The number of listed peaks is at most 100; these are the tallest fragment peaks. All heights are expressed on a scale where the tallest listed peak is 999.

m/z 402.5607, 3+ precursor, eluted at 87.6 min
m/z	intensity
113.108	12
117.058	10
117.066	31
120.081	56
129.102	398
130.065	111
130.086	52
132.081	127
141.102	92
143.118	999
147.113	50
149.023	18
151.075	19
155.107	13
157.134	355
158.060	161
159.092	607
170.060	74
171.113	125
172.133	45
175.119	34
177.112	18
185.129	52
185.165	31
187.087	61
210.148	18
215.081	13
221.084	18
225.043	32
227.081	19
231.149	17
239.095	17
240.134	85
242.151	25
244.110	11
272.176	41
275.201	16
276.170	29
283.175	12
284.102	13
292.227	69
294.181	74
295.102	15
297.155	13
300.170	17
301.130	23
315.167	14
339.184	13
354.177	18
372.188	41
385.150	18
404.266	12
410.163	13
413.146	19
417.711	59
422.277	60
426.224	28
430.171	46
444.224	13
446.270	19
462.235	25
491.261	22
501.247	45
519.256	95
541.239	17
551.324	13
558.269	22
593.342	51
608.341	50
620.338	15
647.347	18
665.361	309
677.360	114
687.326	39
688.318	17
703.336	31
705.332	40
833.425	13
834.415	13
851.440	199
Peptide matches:
1. GIALWGGEKFK - 0.99
PTMs: none
Monoisotopic mass: 1204.6604 Da
Intensity explained: 68%
Backbone bonds with an ion: 9 of 10
Measured neutral mass: 1204.660 Da
Fragment matches: 120.081 -> imm F; 129.102 -> y1-H2O; 130.086 -> y1-NH3; 143.118 -> a2; 147.113 -> y1; 157.134 -> int(IA-CO); 159.092 -> imm W; 171.113 -> b2; 185.129 -> int(IA); 242.151 -> b3; 244.110 -> int(WG); 272.176 -> int(LW-CO); 276.170 -> y2-H2O; 294.181 -> y2; 297.155 -> int(GEK-H2O); 300.170 -> int(LW); 301.130 -> int(WGG); 315.167 -> int(GEK); 372.188 -> int(GGEK); 404.266 -> y3-H2O; 417.711 -> y7-NH3(2+); 422.277 -> y3; 426.224 -> y7(2+); 430.171 -> int(WGGE); 462.235 -> int(GEKF); 551.324 -> y4; 608.341 -> y5; 647.347 -> y6-H2O; 665.361 -> y6; 833.425 -> y7-H2O; 834.415 -> y7-NH3; 851.440 -> y7

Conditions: Sample source (organism): Homo sapiens. Conditions of this sample: material: fibroblast cells; treatment: interleukin 1-beta; extract: nuclear protein fraction; method: data-dependent LC-MS/MS, Q Exactive, label-free. Proteins were cut into peptides with trypsin. Fragmented by HCD.